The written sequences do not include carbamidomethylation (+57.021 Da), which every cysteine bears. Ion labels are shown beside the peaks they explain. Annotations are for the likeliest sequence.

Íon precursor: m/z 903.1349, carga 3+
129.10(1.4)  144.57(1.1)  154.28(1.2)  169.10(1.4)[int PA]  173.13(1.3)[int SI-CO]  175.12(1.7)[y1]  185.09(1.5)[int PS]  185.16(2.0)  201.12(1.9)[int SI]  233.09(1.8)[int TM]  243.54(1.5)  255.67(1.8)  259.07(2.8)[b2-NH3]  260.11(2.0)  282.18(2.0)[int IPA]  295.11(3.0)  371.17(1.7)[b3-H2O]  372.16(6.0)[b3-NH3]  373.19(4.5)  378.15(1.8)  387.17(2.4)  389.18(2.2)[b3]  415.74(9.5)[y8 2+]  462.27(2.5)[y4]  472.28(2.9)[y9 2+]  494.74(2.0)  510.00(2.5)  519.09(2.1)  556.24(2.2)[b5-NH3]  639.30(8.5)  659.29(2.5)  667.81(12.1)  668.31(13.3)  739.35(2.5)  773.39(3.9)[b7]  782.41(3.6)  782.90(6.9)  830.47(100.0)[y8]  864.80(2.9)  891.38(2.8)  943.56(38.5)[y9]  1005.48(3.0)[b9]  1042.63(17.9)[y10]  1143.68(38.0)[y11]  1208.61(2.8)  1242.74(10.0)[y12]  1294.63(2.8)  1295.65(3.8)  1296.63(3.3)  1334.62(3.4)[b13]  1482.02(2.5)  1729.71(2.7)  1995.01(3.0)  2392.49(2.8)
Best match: QM(+15.99)LPSSITMSQGGMVTVIPATVVTSR, probability 0.90
Mods: oxidation on M2; Precursor mass error: +2.7 ppm; Protein's organism: Homo sapiens

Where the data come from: This sample is of Homo sapiens origin. Proteolytic enzyme: trypsin. Fragmentation type: HCD.